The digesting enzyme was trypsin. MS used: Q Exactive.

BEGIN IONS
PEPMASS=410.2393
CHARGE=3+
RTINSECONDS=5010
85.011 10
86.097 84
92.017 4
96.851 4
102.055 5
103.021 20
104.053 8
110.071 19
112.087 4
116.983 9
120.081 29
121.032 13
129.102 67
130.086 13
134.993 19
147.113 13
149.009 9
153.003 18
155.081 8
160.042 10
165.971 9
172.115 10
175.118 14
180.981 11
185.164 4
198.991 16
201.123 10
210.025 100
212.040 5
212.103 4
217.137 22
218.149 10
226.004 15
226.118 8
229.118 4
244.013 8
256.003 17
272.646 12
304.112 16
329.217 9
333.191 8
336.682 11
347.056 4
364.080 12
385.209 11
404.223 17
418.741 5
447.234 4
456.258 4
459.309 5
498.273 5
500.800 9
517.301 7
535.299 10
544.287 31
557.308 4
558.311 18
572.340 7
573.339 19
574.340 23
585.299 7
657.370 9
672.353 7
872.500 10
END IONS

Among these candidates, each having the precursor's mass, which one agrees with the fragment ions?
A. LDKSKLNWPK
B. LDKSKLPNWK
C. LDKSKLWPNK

Answer B: LDKSKLPNWK.

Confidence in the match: high, 99%
Peak annotations: imm L/I (86.097); y1-H2O (129.102); y1-NH3 (130.086); y1 (147.113); a2 (201.123); b2 (229.118); y4(2+) (272.646); a3 (329.217); y2 (333.191); y3 (447.234); y8(2+) (500.800); y4 (544.287); y9(2+) (558.311); b5 (572.340); y5 (657.370); y7 (872.500)